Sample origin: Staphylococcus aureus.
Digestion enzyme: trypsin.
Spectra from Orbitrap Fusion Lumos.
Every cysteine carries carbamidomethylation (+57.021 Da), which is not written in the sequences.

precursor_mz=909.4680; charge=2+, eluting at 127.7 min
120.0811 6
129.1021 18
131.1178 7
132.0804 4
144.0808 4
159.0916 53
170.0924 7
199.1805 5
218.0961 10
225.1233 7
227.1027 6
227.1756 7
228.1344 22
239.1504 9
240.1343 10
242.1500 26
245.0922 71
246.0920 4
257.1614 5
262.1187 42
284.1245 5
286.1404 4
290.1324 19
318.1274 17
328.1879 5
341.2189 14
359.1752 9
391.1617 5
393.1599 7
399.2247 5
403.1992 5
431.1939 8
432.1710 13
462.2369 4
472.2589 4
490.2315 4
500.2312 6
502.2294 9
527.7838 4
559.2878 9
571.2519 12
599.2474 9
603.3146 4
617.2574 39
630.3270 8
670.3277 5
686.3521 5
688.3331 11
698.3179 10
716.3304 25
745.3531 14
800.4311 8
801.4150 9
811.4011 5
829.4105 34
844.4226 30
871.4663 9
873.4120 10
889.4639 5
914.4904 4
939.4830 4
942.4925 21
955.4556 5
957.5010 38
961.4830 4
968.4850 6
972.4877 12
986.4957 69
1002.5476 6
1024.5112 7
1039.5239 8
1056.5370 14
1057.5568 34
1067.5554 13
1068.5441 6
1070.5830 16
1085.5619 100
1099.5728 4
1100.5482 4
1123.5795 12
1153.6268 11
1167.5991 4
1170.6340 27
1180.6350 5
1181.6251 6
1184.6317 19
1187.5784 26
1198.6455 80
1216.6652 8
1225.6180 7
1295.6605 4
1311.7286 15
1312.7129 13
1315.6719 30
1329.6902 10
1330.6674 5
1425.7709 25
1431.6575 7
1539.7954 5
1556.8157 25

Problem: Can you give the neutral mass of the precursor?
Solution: That works out to 1816.921 Da: (m/z − 1.00728) × 2.

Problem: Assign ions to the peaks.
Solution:
262.1187 y2 +WG
393.1599 y3 +M
242.1500 b2 +IQ
800.4311 b7
871.4663 b8 +A
986.4957 b9 +D
1085.5619 b10 +V
1198.6455 b11 +L
1311.7286 b12 +L
1425.7709 b13 +N
1556.8157 b14 +M
1431.6575 y13-NH3
225.1233 b2-NH3
968.4850 b9-H2O
1067.5554 b10-H2O
1068.5441 b10-NH3
1180.6350 b11-H2O
1181.6251 b11-NH3
1539.7954 b14-NH3
284.1245 internal-PEG
286.1404 internal-ADV
328.1879 internal-DVL
341.2189 internal-LLN
359.1752 internal-LNM
391.1617 internal-GFAD
399.2247 internal-ADVL
431.1939 internal-PEGF
432.1710 internal-NMW
472.2589 internal-LLNM
502.2294 internal-PEGFA
617.2574 internal-PEGFAD
120.0811 Imm-F
159.0916 Imm-W

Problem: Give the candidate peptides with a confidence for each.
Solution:
  IQKPEGFADVLLNMWG, probability 99%

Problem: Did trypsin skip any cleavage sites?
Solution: The peptide contains none.

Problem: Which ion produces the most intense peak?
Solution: The signal at m/z 1085.5619 corresponds to b10, namely the first 10 residues (IQKPEGFADV), charge 1+.